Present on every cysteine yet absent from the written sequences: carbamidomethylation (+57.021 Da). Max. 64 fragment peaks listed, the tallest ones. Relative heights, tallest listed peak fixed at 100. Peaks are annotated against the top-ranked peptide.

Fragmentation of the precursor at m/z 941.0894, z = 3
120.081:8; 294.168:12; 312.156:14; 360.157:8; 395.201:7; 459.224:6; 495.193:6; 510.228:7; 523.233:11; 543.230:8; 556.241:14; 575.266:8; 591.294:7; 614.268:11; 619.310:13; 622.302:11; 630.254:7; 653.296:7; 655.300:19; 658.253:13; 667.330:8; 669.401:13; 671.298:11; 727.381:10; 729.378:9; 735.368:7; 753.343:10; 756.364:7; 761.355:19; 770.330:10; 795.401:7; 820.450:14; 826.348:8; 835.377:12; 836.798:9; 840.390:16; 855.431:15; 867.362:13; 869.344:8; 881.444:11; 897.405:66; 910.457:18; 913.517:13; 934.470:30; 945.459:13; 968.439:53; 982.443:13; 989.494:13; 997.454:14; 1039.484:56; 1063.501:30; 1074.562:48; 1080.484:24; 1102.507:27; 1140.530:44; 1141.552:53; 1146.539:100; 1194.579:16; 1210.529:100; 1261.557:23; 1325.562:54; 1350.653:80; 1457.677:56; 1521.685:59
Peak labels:
- y5+, 523.233
- y6+, 622.302
- y7+, 753.343
- y8+, 840.390
- y9+, 897.405
- y10+, 968.439
- y11+, 1039.484
- y12+, 1140.530
- y14+, 1350.653
- b4+, 495.193
- b5+, 658.253
- b7+, 826.348
- y14-NH3++, 667.330
Candidates:
* M(+15.99)SPYYPAEETGASAPLTAAGSMVMGGMK	90%
Modified residues: oxidation on M1
Formula: C120H189N29O41S4
Precursor error: -0.5 ppm
Intensity explained: 27%
Cleavages seen: 12 of 27
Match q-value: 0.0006
Protein: Glideosome-associated protein with multiple-membrane spans GAPM3 (BN1205_019430, B9PIA4)
Taxon: Toxoplasma gondii
Precursor neutral mass: 2820.246 Da

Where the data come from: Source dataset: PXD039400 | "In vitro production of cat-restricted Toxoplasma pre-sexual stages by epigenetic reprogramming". The study covers Homo sapiens and Toxoplasma gondii RH. Infected human fibroblasts were lysed in cell lysis buffer. Proteins were stacked on a NuPAGE gel and digested in-gel with trypsin. NanoLC-MS/MS used a 200 cm µPAC column, a 360-min gradient and a Q Exactive HF. The sample: strain: RH AP2XII-1 mAID / AP2XI-2 mAID; material: infected human foreskin fibroblast cells; genotype: AP2XII-1 and AP2XI-2 conditional double knockdown (auxin-inducible degron); treatment: indole-3-acetic acid (AP2 depletion); time: 48 h; medium: DMEM with 10% fetal bovine serum. Digested with trypsin. Measurements were performed with Q Exactive HF as the instrument.